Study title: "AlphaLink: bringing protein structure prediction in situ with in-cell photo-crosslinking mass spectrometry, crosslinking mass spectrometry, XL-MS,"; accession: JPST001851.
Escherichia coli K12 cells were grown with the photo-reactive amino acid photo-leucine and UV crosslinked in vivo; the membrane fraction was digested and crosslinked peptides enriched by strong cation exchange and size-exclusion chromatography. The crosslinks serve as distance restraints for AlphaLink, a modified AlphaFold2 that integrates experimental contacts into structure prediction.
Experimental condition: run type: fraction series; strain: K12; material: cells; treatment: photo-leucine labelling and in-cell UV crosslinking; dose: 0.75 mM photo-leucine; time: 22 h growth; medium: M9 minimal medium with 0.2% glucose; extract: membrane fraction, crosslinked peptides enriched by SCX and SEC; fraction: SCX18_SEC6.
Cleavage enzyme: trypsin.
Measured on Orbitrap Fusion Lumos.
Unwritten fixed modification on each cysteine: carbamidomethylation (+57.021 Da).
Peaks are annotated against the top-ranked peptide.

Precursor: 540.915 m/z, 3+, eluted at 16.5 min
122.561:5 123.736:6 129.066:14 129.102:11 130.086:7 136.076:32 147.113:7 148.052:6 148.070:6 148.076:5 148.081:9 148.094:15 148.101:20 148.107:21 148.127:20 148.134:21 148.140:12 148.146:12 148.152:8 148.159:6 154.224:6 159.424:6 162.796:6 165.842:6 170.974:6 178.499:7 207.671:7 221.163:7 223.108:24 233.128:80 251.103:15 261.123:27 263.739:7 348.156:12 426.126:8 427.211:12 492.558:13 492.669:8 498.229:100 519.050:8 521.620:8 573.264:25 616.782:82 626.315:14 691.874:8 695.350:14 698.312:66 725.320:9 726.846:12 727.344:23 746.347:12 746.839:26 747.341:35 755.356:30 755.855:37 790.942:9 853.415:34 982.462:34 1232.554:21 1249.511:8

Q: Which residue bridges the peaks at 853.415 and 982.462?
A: Here the gap is 129.047, a match for glutamate (E) with its residue mass of 129.043.

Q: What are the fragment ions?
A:
mz,ion
147.113,y1
695.350,y5
853.415,y7
427.211,y7^2+
982.462,y8
573.264,y9^2+
1232.554,y10
616.782,y10^2+
698.312,y11^2+
746.839,y12^2+
498.229,y12^3+
129.066,b2
129.102,y1-H2O
130.086,y1-NH3
348.156,internal PYS
136.076,imm Y
747.341,y12^2+ isotope

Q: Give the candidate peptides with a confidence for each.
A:
#1 GAPYSYESADRYNK	0.99